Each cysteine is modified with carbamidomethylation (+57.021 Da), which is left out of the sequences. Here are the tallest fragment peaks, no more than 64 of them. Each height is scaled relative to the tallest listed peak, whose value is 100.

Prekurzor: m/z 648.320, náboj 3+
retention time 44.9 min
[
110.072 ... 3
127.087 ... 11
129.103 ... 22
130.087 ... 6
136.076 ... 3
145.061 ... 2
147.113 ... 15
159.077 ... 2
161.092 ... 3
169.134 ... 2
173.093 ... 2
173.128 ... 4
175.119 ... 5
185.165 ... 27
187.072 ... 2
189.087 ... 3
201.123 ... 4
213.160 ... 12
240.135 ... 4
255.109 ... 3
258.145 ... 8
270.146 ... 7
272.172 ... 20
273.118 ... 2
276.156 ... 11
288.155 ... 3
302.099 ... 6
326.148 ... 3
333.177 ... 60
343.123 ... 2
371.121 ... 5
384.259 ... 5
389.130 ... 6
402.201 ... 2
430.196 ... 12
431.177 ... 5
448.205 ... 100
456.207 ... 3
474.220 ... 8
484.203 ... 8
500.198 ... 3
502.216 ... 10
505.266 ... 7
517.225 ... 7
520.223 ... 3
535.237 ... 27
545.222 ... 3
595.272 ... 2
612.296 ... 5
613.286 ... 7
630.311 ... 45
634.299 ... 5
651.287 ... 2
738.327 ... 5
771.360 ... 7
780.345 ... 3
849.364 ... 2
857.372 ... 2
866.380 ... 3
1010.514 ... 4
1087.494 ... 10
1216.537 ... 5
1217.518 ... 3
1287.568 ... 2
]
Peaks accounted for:
y1 +K	147.113
y2 +E	276.156
y4 +TQ	505.266
y5 +E	634.299
y6 +H	771.360
y9 +GCV	1087.494
y10 +E	1216.537
y11 +A	1287.568
y14^2 +GNT	780.345
b3 +[Carbamyl]-VLK	384.259
y1-18	129.103
y1-17	130.087
y2-18	258.145
y9-18^2	535.237
imm H	110.072
Putative peptide: [Carbamyl]-VLKGNTAEGCVHETQEK (high)
Intensity explained: 23%
Backbone bonds with an ion: 9 of 16
Protein match: Myb-binding protein 1A (MYBBP1A, Q9BQG0)
Position in protein: 933-949
Species: Homo sapiens
Order not shown by the fragments: V1-K3, G4-T6, G9-V11, T14-Q15

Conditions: In terms of species, the sample is from Homo sapiens. Conditions of this sample: strain: HEK293T; material: cells; method: Q Exactive, data-dependent MS/MS. The peptides come from proteins digested with trypsin. How were the ions fragmented? By HCD.